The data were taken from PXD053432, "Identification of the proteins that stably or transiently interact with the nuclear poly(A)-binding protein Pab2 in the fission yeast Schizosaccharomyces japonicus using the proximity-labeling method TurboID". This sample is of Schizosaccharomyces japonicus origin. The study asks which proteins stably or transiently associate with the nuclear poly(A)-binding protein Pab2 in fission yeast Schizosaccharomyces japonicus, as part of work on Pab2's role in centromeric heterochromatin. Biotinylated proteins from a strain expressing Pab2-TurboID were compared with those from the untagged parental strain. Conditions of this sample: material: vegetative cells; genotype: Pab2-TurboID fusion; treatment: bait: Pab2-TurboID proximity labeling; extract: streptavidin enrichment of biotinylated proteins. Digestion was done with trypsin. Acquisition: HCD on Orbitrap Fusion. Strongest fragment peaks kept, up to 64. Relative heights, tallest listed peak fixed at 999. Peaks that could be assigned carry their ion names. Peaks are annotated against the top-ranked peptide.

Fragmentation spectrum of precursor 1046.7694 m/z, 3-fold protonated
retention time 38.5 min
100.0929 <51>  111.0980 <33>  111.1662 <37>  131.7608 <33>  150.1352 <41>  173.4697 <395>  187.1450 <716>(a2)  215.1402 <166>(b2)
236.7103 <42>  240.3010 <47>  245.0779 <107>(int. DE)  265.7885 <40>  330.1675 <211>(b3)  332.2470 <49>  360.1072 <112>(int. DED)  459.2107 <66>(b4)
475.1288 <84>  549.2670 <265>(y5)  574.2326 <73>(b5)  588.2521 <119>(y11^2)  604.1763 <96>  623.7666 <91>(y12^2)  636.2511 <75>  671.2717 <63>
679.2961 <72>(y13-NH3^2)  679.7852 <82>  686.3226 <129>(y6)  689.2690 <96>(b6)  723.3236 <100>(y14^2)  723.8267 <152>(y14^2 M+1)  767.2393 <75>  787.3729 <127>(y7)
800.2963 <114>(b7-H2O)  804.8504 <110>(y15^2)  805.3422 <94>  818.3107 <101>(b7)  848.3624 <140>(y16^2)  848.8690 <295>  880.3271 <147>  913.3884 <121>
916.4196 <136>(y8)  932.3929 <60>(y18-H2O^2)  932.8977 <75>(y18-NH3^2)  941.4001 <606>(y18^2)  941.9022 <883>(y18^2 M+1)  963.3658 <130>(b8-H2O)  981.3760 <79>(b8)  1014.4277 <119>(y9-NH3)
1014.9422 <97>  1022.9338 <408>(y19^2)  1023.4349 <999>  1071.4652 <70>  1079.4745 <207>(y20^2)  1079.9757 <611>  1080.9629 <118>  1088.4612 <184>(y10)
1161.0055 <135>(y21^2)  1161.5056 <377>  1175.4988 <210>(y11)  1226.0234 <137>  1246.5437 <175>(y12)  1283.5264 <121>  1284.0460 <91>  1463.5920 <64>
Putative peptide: TIDEDDEYLYGESYAQASGDETHGESTR
Conf.: 99%
Runners-up: none close
Elemental formula: C130H188N34O57
Protein's organism: Schizosaccharomyces japonicus
Measured neutral mass: 3137.286 Da